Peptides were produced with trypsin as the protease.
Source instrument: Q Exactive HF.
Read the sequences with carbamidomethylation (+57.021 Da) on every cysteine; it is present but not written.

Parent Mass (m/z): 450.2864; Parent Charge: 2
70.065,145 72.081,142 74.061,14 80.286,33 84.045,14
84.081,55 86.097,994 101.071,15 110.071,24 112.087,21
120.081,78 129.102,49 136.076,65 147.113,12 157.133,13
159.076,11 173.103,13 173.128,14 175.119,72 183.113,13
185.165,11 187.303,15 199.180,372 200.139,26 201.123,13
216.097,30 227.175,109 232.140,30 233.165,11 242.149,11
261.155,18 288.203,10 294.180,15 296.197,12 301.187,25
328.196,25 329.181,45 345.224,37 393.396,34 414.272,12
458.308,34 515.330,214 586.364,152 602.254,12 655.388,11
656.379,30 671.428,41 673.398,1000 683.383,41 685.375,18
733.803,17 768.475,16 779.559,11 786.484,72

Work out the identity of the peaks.
Imm-L/I at 86.097, Imm-R-NH3 at 112.087, int SA at 159.076, int LS-CO at 173.128, y1 at 175.119, int LS-H2O at 183.113, a2 at 199.180, int LS at 201.123, int SAG at 216.097, b2 at 227.175, y2 at 232.140, int AGL at 242.149, b3-H2O at 296.197, y3-NH3 at 328.196, int LSAG at 329.181, y3 at 345.224, y4 at 458.308, y5 at 515.330, y6 at 586.364, y7-H2O at 655.388, y7 at 673.398, y8-H2O at 768.475, y8 at 786.484

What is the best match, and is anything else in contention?
LLSAGLIGR, probability 99%

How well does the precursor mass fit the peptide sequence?
We calculate m/z 450.2873, so the error is -1.9 ppm.

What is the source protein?
Basement membrane-specific heparan sulfate proteoglycan core protein (A0A5K4F322), residues 3712 to 3720; it is shared, with other genes numbering 1.

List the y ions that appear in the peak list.
y1, y2, y3, y4, y5, y6, y7 and y8.

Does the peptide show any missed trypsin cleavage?
No missed sites.